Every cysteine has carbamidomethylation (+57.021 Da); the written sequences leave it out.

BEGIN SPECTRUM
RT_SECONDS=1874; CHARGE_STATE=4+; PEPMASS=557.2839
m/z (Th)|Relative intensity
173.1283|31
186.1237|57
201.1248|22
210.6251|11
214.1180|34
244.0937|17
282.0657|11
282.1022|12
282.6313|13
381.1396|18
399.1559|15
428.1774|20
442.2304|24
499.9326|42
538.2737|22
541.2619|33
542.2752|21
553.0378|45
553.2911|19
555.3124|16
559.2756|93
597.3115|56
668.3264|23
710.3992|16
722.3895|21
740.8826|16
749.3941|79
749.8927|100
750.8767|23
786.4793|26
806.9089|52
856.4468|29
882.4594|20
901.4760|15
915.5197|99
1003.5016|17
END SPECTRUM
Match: QDATVVDPERIEYLN[Deamidated]GHIR [80%]
Precursor neutral mass: 2225.106 Da
Peak annotations:
mz,ion
244.09,b2
399.16,b4-NH3
499.93,y12^3+
538.27,y13^3+
597.31,y5
668.33,b12-H2O^2+
710.40,y6
740.88,y12-NH3^2+
749.39,y12^2+
749.89,y12^2+ iso1
806.91,y13^2+
856.45,y14^2+

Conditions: Biological source: Ferrimicrobium acidiphilum DSM 19497. Conditions of this sample: strain: DSM 19497; material: cells. Proteins were digested with trypsin. Acquired on Orbitrap Fusion with HCD.